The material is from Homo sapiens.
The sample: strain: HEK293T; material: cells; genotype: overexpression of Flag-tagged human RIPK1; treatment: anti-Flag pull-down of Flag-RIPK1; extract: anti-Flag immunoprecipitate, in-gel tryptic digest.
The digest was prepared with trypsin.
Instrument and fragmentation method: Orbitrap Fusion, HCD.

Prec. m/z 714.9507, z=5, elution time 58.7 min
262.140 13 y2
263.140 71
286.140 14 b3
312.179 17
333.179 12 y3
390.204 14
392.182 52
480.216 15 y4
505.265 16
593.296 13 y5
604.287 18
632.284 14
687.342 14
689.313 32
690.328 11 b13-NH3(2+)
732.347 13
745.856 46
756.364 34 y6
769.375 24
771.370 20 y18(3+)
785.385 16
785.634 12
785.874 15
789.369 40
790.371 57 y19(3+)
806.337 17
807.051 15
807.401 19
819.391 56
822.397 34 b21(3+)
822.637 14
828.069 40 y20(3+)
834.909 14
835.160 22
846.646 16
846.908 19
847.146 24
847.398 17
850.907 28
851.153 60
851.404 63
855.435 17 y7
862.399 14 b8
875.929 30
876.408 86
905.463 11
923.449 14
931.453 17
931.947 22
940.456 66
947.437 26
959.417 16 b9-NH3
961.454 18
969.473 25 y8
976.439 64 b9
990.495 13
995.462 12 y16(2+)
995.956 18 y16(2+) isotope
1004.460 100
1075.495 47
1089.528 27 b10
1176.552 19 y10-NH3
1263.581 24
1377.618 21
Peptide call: GIDFKEDGNILGHK(+57.02)LEYNYNSHNVYIM(+15.99)ADK
Reliability: 0.35
Runners-up: GIDFKEDGNILGH(+57.02)KLEYNYNSHNVYIM(+15.99)ADK (0.30); GIDFKEDGNILGHKLEYNYNSH(+57.02)NVYIM(+15.99)ADK (0.05)
Same sequence; the site is what is uncertain.